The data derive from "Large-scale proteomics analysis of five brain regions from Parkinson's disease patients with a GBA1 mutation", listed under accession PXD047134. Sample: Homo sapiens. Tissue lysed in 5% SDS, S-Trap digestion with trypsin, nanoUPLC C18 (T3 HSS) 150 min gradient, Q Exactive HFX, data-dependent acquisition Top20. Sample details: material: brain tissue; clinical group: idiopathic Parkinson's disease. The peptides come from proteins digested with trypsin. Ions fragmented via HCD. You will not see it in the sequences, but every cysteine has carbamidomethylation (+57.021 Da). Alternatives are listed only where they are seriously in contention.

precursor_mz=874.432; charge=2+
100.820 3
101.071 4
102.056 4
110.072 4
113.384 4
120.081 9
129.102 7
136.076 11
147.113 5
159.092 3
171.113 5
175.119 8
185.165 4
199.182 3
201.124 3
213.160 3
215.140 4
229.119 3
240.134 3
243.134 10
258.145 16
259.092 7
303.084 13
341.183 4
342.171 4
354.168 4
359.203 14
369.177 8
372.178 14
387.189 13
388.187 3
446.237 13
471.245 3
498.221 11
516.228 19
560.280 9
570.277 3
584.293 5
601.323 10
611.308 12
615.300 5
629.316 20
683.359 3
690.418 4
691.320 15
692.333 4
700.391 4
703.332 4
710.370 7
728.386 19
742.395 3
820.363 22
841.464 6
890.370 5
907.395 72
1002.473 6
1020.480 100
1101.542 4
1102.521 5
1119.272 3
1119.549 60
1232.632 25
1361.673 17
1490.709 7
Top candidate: SGLEELVLSEMNSPSR - confident, 99%
Mods: none; Formula: C72H122N20O28S; Matched intensity: 84%; Cleavages seen: 12 of 15; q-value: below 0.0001; Precursor neutral mass: 1746.849 Da; Residues the ladder does not order: S1-L3, P14-S15
Fragment annotation: {"y1": 175.119, "y3": 359.203, "y4": 446.237, "y5": 560.280, "y6": 691.320, "y7": 820.363, "y8": 907.395, "y9": 1020.480, "y10": 1119.549, "y11": 1232.632, "y12": 1361.673, "y13": 1490.709, "b3": 258.145, "b4": 387.189, "b5": 516.228, "b6": 629.316, "b7": 728.386, "b8": 841.464, "y8-NH3": 890.370, "y9-H2O": 1002.473, "y10-H2O": 1101.542, "y10-NH3": 1102.521, "b3-H2O": 240.134, "b4-H2O": 369.177, "b5-H2O": 498.221, "b6-H2O": 611.308, "b7-H2O": 710.370, "a6": 601.323, "a7": 700.391, "internal GL": 171.113, "internal LV-CO": 185.165, "internal LS": 201.124, "internal LV": 213.160, "internal LE-CO": 215.140, "internal LE": 243.134, "internal EE": 259.092, "internal LEE-H2O": 354.168, "internal LEE": 372.178, "internal EELV": 471.245, "immonium E": 102.056}